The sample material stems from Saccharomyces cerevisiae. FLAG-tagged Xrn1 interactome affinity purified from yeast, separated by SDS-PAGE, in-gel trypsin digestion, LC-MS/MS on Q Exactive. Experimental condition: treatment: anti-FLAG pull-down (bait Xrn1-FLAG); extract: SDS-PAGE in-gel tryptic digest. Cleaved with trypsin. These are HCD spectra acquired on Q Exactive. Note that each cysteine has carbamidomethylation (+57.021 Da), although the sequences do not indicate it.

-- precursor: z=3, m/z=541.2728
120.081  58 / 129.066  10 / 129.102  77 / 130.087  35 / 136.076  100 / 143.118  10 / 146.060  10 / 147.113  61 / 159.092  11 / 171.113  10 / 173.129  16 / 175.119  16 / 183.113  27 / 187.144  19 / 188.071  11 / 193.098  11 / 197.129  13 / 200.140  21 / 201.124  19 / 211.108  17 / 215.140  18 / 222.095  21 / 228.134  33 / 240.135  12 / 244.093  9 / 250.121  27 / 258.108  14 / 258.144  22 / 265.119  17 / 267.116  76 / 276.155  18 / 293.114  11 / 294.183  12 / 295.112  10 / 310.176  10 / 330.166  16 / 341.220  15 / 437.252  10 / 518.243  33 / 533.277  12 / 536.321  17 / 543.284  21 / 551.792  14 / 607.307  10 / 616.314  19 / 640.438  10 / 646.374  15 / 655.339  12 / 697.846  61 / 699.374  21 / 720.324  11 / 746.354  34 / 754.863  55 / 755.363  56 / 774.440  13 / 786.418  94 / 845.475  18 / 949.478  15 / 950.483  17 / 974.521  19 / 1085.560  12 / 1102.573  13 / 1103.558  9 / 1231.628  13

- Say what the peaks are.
  y1-H2O+ = 129.102, y1-NH3+ = 130.087, Y immonium = 136.076, y1+ = 147.113, a2+ = 200.140, b2-NH3+ = 211.108, b2+ = 228.134, int EQ = 258.108, y2-H2O+ = 258.144, int YE-CO = 265.119, y2+ = 276.155, int YE = 293.114, y9-NH3++ = 543.284, y9++ = 551.792, y10-H2O++ = 607.307, y10++ = 616.314, y5+ = 646.374, y11++ = 697.846, y12-NH3++ = 746.354, y12++ = 754.863, y12++ 13C = 755.363, y6+ = 774.440, y7+ = 845.475, y8+ = 974.521, y9-NH3+ = 1085.560, y9+ = 1102.573, y10+ = 1231.628

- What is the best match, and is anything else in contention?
  INYEQEAQKLEEK
Probability correct: 99%

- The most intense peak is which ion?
  The peak at m/z 136.076 is the ion Y immonium, which here means the immonium ion of tyrosine.